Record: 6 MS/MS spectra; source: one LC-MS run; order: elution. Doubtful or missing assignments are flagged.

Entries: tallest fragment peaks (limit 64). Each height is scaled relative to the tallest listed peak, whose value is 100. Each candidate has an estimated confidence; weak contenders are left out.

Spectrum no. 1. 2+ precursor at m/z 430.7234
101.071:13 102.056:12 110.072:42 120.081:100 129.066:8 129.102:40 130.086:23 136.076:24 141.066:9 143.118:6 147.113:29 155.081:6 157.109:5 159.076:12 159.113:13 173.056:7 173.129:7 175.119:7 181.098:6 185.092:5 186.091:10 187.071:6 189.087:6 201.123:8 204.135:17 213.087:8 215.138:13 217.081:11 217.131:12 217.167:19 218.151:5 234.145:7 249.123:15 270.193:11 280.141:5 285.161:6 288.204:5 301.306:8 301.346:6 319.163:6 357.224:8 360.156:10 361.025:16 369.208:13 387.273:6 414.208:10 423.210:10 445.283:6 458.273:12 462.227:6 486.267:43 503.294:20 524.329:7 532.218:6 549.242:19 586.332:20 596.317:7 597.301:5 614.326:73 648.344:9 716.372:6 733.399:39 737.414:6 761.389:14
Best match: none found

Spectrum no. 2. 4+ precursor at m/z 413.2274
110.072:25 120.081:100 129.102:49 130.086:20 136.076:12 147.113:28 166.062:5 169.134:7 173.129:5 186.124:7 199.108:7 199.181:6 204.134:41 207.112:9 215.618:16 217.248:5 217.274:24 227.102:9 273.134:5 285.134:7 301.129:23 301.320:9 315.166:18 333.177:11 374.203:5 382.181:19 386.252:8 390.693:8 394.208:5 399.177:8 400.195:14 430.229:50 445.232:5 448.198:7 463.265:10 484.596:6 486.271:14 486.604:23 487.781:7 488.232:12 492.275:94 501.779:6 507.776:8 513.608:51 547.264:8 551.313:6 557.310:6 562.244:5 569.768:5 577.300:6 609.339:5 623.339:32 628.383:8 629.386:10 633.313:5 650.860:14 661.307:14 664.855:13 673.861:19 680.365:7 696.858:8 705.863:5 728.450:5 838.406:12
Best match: unidentified
A peptide near this m/z would explain some peaks: VYHFNFPEGK (3+), giving y1 147.113, y2 204.134, y3 333.177, b3 400.195, y4 430.229, b4 547.264, y5 577.300, b5 661.307, y7 838.406

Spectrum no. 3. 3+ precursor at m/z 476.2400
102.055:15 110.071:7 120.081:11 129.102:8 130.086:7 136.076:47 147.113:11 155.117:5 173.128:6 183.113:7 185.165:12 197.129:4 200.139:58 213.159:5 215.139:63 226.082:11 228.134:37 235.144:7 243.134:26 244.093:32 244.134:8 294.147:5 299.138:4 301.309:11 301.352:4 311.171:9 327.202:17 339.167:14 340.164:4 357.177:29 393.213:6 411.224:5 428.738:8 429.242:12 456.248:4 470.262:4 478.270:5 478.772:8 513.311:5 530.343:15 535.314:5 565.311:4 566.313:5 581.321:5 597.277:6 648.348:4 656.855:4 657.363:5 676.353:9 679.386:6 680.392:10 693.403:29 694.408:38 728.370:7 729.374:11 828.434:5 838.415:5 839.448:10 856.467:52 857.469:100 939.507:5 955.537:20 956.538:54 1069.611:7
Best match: no peptide assigned
A peptide near this m/z would explain some peaks: LENLVYYNRLK (3+), giving y1 147.113, b2 243.134, b3 357.177, b4 470.262, y4 530.343, y5 693.403, y6 856.467, y7 955.537

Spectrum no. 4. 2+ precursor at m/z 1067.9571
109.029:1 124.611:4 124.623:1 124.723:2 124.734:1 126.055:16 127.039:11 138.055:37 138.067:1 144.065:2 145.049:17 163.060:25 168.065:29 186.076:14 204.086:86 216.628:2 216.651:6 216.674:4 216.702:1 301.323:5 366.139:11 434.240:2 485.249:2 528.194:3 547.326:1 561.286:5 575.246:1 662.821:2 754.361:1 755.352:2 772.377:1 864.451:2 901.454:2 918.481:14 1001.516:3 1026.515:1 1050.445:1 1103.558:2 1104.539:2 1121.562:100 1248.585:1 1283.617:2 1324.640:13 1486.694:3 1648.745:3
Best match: not identified

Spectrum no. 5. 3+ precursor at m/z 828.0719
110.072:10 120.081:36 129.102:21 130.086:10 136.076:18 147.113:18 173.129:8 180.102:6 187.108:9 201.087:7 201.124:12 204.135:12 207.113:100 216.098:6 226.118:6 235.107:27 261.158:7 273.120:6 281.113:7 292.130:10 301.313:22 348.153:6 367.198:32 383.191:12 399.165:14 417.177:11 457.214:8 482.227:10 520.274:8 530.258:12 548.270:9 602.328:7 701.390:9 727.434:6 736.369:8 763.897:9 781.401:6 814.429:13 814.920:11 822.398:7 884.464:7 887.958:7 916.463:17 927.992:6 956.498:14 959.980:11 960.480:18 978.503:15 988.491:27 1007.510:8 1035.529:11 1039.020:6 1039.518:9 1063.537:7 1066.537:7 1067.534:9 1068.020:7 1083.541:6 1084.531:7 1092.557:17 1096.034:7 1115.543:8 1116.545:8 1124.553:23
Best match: FSLSQYLDGPEPSIEVFQPSNK [30%] / other [70%]
Peak annotations:
| m/z | ion |
|---|---|
| 147.113 | y1 |
| 261.158 | y2 |
| 736.369 | y13++ |
| 822.398 | y15++ |
| 960.480 | y17++ |
| 1068.020 | y19++ |
| 1124.553 | y20++ |
| 235.107 | b2 |
| 129.102 | y1-H2O |
| 130.086 | y1-NH3 |
| 1115.543 | y20-H2O++ |
| 207.113 | a2 |
| 383.191 | internal-LDGP |
| 120.081 | immonium F |
| 136.076 | immonium Y |

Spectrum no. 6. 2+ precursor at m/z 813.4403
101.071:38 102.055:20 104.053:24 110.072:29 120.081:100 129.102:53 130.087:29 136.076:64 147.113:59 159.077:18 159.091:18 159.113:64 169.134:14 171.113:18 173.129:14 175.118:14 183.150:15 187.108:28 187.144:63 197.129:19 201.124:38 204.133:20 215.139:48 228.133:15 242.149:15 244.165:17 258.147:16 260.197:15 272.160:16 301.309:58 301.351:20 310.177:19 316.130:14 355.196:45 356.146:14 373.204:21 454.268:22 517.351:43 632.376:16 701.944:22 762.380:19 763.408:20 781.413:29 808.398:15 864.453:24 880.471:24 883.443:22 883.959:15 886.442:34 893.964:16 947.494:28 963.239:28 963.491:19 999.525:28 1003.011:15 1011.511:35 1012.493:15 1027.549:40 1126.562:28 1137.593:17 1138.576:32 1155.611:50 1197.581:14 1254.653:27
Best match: unidentified

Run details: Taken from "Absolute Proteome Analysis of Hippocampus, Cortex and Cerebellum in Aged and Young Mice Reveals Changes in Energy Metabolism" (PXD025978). Material from Mus musculus was analysed. Experimental condition: strain: C57BL/10J; extract: SDS lysate, MED FASP LysC and trypsin digest. Protein cleavage by trypsin. Fragmentation: HCD; instrument: Q Exactive HF.